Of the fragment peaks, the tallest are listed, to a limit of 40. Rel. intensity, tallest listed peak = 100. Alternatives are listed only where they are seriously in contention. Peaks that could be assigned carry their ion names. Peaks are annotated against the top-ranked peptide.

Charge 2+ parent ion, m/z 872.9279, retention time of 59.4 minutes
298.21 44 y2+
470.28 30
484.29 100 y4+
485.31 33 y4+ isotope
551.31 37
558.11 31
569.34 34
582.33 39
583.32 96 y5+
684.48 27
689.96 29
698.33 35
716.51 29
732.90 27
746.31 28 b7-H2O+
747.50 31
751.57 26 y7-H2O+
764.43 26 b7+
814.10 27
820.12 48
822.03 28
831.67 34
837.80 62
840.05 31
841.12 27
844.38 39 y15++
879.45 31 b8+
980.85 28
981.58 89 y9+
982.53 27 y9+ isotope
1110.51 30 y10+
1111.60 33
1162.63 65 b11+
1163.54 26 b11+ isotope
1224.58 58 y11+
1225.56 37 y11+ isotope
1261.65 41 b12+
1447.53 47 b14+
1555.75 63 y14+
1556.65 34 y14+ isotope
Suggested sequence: GK(+4)SDENEDPSVVGEFK(+4)
Confidence in the match: near certain, 99%
Chemical formula: C73H105[2H]8N19O30
Calculated mass: 1743.8403 Da
Bonds covered: 9 of 15
Protein match: Myoferlin (MYOF, Q9NZM1)
Organism: Homo sapiens
Measured neutral mass: 1743.841 Da
Order not shown by the fragments: S3-E5, P9-V11, G13-E14, F15-K16

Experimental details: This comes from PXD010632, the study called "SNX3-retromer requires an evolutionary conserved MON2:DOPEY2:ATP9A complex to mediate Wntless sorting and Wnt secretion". The sample material stems from Homo sapiens. Recorded for this sample: strain: RPE-1; material: cell lysate; extract: GFP nanotrap immunoprecipitation; silac channels: GFP (light), GFP-SNX3 (medium), GFP-SNX12 (heavy). Digest: trypsin. Spectra were acquired by CID fragmentation; the instrument was LTQ Orbitrap Velos. Fragment tolerance: 0.5 m/z.